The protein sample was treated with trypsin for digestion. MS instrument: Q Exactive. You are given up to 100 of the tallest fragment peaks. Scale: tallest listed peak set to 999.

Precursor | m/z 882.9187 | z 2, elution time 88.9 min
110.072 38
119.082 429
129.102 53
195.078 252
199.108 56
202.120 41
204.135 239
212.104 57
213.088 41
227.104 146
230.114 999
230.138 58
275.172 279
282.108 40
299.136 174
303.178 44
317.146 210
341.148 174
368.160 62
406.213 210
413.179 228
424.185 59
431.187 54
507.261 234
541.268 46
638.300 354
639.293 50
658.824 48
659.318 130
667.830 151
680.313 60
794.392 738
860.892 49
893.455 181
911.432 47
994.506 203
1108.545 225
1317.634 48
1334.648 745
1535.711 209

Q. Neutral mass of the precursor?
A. 1763.823 Da, where the mass equals 2 times (m/z − 1.00728).

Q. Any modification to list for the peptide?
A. Modifications to report: none.

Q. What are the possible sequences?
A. TQSNPENTVGVMTMAGK
Estimated probability: 99%

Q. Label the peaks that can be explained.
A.
- 204.135: y_2
- 275.172: y_3
- 406.213: y_4
- 507.261: y_5
- 638.300: y_6
- 794.392: y_8
- 893.455: y_9
- 994.506: y_10
- 1108.545: y_11
- 1334.648: y_13
- 667.830: y_13++
- 1535.711: y_15
- 230.114: b_2
- 317.146: b_3
- 431.187: b_4
- 129.102: y_1-H2O
- 1317.634: y_13-NH3
- 658.824: y_13-H2O++
- 659.318: y_13-NH3++
- 212.104: b_2-H2O
- 213.088: b_2-NH3
- 299.136: b_3-H2O
- 413.179: b_4-H2O
- 202.120: a_2
- 199.108: int(PE-CO)
- 227.104: int(PE)
- 341.148: int(NPE)

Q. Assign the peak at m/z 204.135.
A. m/z 204.135 represents y_2, namely the last 2 residues (GK), charge 1+.

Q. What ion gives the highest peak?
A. m/z 230.114 is identified as b_2, representing the first 2 residues (TQ), charge 1+.